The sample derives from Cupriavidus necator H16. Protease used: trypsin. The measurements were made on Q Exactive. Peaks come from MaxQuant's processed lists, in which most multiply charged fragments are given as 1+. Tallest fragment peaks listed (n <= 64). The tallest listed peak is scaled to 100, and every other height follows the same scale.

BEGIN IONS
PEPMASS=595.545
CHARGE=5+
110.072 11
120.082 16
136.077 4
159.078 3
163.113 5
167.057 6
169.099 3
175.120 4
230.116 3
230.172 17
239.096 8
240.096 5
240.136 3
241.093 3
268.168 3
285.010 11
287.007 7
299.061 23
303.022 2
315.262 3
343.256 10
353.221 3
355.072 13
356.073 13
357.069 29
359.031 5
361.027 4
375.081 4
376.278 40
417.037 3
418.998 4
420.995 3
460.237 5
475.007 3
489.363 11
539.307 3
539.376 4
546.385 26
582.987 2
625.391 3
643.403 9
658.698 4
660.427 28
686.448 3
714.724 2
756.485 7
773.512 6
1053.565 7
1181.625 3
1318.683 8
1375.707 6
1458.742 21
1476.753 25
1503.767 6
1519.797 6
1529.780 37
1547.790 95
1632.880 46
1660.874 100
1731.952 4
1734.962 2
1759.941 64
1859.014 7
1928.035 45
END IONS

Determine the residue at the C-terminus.
Lysine, K.

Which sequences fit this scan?
(tmt)-IPVFHDDQHGTAIVVSAAIINGLK(tmt) (confidence 99%)

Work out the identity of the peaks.
m/z 1660.874: b13
m/z 1547.790: b12
m/z 1759.941: b14
m/z 1632.880: a13
m/z 1928.035: b16-H2O
m/z 376.278: y1
m/z 1529.780: b12-H2O
m/z 660.427: y4
m/z 546.385: y3
m/z 1476.753: b11
m/z 1458.742: b11-H2O
m/z 230.172: whole tag
m/z 120.082: immonium F
m/z 489.363: y2
m/z 110.072: immonium H
m/z 343.256: b1
m/z 643.403: y4-NH3
m/z 1318.683: b9
m/z 1859.014: b15
m/z 756.485: y5-NH3
m/z 1053.565: b7
m/z 1375.707: b10
m/z 1519.797: a12
m/z 773.512: y5
m/z 1731.952: a14
m/z 539.376: b3
m/z 1181.625: b8
m/z 686.448: b4
m/z 315.262: a1
m/z 230.116: internal GTA
m/z 159.078: internal GT